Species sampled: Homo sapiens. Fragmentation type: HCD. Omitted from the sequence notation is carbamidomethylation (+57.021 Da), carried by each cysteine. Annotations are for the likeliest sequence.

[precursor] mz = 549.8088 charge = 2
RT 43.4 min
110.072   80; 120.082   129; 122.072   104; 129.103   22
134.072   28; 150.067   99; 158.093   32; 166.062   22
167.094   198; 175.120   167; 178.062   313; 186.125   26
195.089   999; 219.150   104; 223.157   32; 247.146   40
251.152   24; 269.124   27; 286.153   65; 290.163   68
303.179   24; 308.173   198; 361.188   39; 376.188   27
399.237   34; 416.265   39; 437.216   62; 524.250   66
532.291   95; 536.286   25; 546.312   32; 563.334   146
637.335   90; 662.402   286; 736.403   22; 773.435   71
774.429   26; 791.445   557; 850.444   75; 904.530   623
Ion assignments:
immonium H	110.072
immonium F	120.082
y1-NH3	158.093
a2	167.094
y1	175.120
b2	195.089
int VF-CO	219.150
int HI-CO	223.157
int VF	247.146
int HI	251.152
y2-NH3	286.153
b3-H2O	290.163
y2	303.179
b3	308.173
int EVF	376.188
y3-NH3	399.237
y3	416.265
b4	437.216
b5	536.286
y4-NH3	546.312
y4	563.334
y5	662.402
y6-H2O	773.435
y6	791.445
y7	904.530
Match: GHIEVFLQR
Assignment confidence: 99%
Formula: C50H79N15O13 | Precursor error: +4.4 ppm | Explained intensity: 79% | Measured neutral mass: 1097.603 Da | Residues whose order the peaks leave open: G1-H2